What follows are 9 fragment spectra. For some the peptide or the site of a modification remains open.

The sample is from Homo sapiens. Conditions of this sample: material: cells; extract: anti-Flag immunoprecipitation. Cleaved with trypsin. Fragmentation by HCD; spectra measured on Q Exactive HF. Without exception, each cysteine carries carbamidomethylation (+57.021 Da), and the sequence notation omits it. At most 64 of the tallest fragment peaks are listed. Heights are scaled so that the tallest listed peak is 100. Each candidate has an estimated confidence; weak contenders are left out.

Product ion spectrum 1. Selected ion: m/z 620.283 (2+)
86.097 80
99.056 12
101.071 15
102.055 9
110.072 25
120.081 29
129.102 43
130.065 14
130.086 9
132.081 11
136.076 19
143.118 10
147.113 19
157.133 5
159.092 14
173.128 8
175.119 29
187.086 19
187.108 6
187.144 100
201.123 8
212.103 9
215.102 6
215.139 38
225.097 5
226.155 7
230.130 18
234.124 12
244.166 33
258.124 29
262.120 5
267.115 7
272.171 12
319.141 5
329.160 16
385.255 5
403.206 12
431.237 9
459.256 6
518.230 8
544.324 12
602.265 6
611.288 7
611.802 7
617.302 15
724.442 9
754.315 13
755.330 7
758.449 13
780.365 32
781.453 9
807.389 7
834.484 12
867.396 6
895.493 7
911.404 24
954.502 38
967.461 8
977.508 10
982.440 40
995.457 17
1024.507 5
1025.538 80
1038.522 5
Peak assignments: 175.12 (y1); 403.21 (y3); 518.23 (y4); 617.30 (y5); 780.37 (y6); 911.40 (y7); 982.44 (y8); 258.12 (b2); 329.16 (b3); 230.13 (a2); 136.08 (imm Y); 159.09 (imm W)
First choice: AWAMYVDNNR (prob. 0.99)
Elemental formula: C54H78N16O16S; Observed mass: 1238.551 Da

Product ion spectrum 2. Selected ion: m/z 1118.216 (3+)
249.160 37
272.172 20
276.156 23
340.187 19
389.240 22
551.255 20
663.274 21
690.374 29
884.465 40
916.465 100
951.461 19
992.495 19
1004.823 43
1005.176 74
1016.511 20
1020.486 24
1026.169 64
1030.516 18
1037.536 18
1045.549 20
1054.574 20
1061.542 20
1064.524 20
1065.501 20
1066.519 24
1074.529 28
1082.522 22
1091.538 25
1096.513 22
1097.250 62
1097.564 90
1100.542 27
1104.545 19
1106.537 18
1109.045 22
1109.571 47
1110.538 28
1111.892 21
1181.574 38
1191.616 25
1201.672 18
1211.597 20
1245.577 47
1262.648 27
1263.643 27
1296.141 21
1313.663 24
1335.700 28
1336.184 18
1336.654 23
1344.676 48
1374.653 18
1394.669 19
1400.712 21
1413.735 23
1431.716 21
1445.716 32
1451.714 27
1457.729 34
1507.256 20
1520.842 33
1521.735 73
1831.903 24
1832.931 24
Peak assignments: 276.16 (y2); 389.24 (y3); 690.37 (y6); 1191.62 (y10); 1262.65 (y11); 1831.90 (y16); 916.47 (y16^2); 1030.52 (y18^2); 1026.17 (y27^3); 1091.54 (b9); 1521.74 (b13); 884.47 (y16-CH4SO^2); 1074.53 (b9-NH3); 249.16 (a2); 340.19 (internal LPE); 1263.64 (y11 M+1)
First choice: YLPELM[+15.9949]AEKDSLDPSFTHAM[+15.9949]QLLTAEIEK (prob. 0.90)
Elemental formula: C148H234N34O50S2; Protein's organism: Homo sapiens; Observed mass: 3351.626 Da

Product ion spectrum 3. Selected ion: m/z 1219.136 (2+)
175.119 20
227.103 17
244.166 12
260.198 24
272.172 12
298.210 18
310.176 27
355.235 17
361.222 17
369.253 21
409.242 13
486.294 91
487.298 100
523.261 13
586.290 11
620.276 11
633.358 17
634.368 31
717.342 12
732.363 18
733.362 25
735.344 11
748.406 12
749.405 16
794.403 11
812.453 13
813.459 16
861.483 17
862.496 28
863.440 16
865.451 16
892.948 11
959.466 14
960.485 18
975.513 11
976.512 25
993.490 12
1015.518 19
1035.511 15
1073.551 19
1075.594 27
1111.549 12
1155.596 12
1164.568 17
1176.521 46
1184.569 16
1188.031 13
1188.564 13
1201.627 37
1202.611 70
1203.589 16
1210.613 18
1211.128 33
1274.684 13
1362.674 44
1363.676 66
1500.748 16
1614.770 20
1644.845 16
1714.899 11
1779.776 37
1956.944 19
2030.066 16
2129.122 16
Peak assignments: 310.18 (y2); 409.24 (y3); 794.40 (y7); 865.45 (y8); 1164.57 (y11); 1362.67 (y13); 298.21 (b3); 369.25 (b4); 1075.59 (b11); 1714.90 (b18); 1155.60 (b12-NH3); 1210.61 (prec-NH3^2); 1363.68 (y13 M+1)
First choice: LAIALGDAVNHPTPMAAAANEVYK (prob. 0.90)
Elemental formula: C108H173N29O33S; Protein's organism: Homo sapiens; Observed mass: 2436.257 Da

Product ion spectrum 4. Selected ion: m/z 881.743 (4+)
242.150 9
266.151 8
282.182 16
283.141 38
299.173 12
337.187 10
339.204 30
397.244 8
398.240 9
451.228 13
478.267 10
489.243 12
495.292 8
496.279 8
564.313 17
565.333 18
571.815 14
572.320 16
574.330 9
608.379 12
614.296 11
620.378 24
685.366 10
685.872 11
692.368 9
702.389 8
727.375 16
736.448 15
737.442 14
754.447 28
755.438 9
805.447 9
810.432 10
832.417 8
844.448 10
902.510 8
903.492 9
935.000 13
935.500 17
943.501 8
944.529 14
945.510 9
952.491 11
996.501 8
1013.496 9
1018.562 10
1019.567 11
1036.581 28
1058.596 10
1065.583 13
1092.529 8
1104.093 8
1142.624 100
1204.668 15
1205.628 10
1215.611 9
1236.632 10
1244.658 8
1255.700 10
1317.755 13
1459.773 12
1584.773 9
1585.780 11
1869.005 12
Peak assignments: 574.33 (y4); 702.39 (y5); 944.53 (y7); 1142.62 (y9); 571.82 (y9^2); 1255.70 (y10); 1459.77 (y12); 1869.01 (y16); 935.00 (y16^2); 1104.09 (y19^2); 299.17 (b3); 754.45 (b7); 1036.58 (b10); 1204.67 (b12); 1317.76 (b13); 685.37 (y5-NH3); 495.29 (b5-H2O); 496.28 (b5-NH3); 608.38 (b6-H2O); 736.45 (b7-H2O); 1018.56 (b10-H2O); 1019.57 (b10-NH3); 242.15 (internal IQ); 282.18 (internal PAL); 283.14 (internal QPG); 339.20 (internal IQP); 451.23 (internal PGQPA); 564.31 (internal PGQPAL); 614.30 (internal PLAQGM[+15.9949]); 620.38 (internal PALPLQ); 572.32 (y9^2 M+1); 935.50 (y16^2 M+1)
First choice: QGLLTIQPGQPALPLQPLAQGM[+15.9949]IPTELQQLWK (prob. 0.90)
Elemental formula: C161H263N41O45S; Protein's organism: Homo sapiens; Observed mass: 3522.943 Da

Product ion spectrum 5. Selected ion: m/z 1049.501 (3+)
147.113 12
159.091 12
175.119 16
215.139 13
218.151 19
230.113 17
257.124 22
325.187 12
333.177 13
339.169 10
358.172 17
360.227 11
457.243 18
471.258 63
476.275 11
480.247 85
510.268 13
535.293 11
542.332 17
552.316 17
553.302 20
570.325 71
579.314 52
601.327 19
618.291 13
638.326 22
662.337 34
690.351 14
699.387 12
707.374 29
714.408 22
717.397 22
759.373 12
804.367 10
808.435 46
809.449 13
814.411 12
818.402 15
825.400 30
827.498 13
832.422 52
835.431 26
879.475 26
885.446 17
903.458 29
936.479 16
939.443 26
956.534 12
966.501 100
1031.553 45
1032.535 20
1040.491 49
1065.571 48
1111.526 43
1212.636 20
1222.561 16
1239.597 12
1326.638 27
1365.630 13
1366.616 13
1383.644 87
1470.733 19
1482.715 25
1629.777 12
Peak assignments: 147.11 (y1); 476.28 (y4); 662.34 (y6); 825.40 (y7); 939.44 (y8); 1040.49 (y9); 1111.53 (y10); 1239.60 (y11); 1326.64 (y12); 1383.64 (y13); 1482.72 (y14); 1629.78 (y15); 215.14 (b2); 601.33 (b5); 714.41 (b6); 827.50 (b7); 956.53 (b8); 759.37 (b12^2); 1222.56 (y11-NH3); 1365.63 (y13-H2O); 1366.62 (y13-NH3); 159.09 (imm W)
First choice: LTKEEILENWNM[+15.9949]FVGSQATNYGEDLTK (prob. 0.99)
Elemental formula: C138H212N34O48S; Protein's organism: Homo sapiens; Observed mass: 3145.481 Da

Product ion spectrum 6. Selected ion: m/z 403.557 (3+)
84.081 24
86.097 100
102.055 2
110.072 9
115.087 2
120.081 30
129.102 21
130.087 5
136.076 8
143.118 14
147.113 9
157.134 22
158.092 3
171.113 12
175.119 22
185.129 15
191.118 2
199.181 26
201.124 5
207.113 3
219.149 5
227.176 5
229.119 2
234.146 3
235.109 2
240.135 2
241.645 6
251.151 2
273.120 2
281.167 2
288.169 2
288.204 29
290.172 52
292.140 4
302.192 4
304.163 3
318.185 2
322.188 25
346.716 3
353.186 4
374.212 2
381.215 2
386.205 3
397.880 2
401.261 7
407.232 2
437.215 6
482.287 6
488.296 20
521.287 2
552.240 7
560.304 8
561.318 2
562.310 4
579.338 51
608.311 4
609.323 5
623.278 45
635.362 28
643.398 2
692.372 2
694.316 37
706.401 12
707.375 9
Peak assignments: 147.11 (y1); 234.15 (y2); 381.22 (y3); 609.32 (y5); 129.10 (y1-H2O); 130.09 (y1-NH3); 397.88 (prec-NH3^3); 84.08 (imm K-NH3); 86.10 (imm L/I); 120.08 (imm F)
First choice: KLDDKDLFSK (prob. 0.35) / other (prob. 0.65)
Observed mass: 1207.649 Da

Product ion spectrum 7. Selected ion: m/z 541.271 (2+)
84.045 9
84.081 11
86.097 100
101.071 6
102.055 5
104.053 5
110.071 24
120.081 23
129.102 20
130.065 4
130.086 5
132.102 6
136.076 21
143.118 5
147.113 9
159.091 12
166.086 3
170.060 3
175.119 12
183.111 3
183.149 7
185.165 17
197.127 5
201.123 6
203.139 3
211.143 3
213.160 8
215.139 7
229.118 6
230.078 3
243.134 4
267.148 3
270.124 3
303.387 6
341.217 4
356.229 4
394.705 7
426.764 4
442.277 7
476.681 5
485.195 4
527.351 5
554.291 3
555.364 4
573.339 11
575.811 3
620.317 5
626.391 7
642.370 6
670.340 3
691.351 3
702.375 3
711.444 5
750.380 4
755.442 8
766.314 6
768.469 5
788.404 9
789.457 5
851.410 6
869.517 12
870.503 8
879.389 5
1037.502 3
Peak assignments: none made
First choice: no peptide assigned
Observed mass: 1080.527 Da

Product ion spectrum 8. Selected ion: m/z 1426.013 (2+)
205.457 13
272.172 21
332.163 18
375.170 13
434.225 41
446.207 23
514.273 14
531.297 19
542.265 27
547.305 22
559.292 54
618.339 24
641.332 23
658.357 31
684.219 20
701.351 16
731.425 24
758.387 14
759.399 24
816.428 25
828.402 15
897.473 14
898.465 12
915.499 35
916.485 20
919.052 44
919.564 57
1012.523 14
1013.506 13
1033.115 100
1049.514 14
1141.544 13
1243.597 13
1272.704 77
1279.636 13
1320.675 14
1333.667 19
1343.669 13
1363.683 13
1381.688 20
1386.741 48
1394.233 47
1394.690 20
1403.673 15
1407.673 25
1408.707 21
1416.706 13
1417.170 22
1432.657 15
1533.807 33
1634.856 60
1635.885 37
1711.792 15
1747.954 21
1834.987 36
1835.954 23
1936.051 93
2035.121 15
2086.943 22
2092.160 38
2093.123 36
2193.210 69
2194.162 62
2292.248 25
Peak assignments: none made
First choice: unassigned
Observed mass: 2850.011 Da

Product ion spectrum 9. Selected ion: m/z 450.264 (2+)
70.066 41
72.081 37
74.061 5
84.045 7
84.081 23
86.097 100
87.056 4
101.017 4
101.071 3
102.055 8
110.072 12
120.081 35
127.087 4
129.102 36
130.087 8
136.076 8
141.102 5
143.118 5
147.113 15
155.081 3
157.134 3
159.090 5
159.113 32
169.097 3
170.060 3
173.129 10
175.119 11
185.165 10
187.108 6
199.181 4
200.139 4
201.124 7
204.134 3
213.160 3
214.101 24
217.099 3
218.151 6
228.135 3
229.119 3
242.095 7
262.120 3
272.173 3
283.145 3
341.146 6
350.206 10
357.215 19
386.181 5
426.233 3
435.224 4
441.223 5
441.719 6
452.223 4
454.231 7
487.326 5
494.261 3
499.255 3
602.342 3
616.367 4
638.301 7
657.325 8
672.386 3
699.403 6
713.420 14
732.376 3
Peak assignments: 147.11 (y1); 487.33 (y4); 699.40 (y6); 350.21 (y6^2); 201.12 (b2); 129.10 (y1-H2O); 130.09 (y1-NH3); 357.22 (y3-NH3); 173.13 (a2); 70.07 (imm P); 84.08 (imm K-NH3); 86.10 (imm L/I); 87.06 (imm N)
First choice: ISPDLNIK (prob. 0.40) / SVPENLLK (prob. 0.15) / other (prob. 0.45)
Observed mass: 898.513 Da